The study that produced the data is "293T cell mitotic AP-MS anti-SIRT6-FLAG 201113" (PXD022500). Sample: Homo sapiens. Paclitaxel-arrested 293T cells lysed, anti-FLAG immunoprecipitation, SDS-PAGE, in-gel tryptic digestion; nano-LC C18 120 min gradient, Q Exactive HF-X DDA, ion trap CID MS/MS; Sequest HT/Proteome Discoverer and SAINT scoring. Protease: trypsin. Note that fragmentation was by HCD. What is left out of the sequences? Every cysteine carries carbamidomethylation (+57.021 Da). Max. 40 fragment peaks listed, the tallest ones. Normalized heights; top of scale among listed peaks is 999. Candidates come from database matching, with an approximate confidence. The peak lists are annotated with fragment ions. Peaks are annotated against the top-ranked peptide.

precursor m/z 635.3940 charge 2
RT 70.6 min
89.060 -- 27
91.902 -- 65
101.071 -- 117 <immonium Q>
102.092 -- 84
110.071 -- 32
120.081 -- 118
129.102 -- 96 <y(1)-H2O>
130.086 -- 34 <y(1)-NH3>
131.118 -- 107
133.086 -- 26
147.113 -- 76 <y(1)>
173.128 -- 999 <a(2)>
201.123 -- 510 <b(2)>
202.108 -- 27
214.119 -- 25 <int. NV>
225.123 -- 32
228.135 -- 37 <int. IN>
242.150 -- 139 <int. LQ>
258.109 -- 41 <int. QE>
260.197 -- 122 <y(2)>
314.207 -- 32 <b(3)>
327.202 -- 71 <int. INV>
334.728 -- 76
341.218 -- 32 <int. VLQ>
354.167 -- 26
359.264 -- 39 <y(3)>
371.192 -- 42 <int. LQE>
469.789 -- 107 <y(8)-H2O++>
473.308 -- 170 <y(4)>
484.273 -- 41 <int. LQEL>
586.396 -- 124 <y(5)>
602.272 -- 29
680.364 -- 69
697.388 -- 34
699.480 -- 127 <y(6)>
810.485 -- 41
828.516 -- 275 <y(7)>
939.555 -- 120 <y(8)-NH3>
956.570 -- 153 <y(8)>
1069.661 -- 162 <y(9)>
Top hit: TVLQELINVLK
Match probability: 99%
Chemical formula: C58H104N14O17 | Calculated mass: 1268.7704 Da | Error: +2.4 ppm | Explained intensity: 82% | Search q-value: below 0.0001 | From protein: Kinesin-like protein KIF11 (KIF11, P52732) | Location: 619-629 | Organism: Homo sapiens | Order not shown by the fragments: T1-V2